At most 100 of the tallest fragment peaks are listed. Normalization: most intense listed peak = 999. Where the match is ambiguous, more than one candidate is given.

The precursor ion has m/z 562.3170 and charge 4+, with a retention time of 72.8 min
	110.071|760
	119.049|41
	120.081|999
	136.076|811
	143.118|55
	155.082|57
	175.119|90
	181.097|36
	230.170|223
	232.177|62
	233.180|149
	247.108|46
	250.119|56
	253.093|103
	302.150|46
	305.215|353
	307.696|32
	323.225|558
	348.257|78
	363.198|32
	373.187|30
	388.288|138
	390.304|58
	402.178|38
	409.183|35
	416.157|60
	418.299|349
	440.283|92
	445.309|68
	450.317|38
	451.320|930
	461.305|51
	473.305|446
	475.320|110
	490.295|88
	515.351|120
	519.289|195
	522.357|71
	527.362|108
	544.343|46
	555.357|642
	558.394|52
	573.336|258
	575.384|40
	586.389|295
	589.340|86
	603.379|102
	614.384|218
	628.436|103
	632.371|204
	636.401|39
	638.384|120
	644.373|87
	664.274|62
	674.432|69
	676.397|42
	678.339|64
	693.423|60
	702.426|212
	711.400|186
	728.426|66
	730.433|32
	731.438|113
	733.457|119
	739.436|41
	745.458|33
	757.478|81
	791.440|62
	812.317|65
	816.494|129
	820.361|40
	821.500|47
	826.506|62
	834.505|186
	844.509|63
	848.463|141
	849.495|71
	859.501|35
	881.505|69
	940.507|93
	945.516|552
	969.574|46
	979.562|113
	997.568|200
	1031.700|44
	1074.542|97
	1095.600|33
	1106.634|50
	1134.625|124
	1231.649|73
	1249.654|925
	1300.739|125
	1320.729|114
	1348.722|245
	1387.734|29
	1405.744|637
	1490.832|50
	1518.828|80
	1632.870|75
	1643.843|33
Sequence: [TMTpro]-PAIFTYHDVGLNYK[TMTpro] (0.99)
Formula: C94[13C]14H162N20[15N]4O27
Precursor error: -0.2 ppm
Matched intensity: 56%
Cleavages seen: 12 of 13
Taxon: Rattus norvegicus
Precursor neutral mass: 2245.239 Da
Order taken from the database: P1-A2
Fragment ions:
m/z 110.07: immonium H
m/z 120.08: immonium F
m/z 136.08: immonium Y
m/z 253.09: int(HD)
m/z 305.22: cleaved tag
m/z 307.70: y2^2
m/z 402.18: int(TYH)
m/z 409.18: int(HDVG)
m/z 416.16: int(YHD)
m/z 445.31: a2
m/z 451.32: y1
m/z 473.31: b2
m/z 558.39: a3
m/z 586.39: b3
m/z 614.38: y2
m/z 711.40: y3-NH3
m/z 728.43: y3
m/z 733.46: b4
m/z 816.49: b5-H2O
m/z 834.51: b5
m/z 881.51: y5-NH3
m/z 969.57: a6
m/z 979.56: b6-H2O
m/z 997.57: b6
m/z 1095.60: y7-NH3
m/z 1106.63: a7
m/z 1134.63: b7
m/z 1231.65: b8-H2O
m/z 1249.65: b8
m/z 1320.73: a9
m/z 1348.72: b9
m/z 1387.73: b10-H2O
m/z 1405.74: b10
m/z 1490.83: a11
m/z 1518.83: b11
m/z 1632.87: b12
m/z 1643.84: y11-NH3

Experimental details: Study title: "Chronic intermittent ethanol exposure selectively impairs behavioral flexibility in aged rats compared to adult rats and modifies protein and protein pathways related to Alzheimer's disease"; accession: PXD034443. Species: Rattus norvegicus. Sample details: material: hippocampus; time: aged (70 weeks old at start); tmt mix: ethanol gavage and water gavage rats; fraction: 15. Cleaved with trypsin. Measurements were performed with Q Exactive HF as the instrument.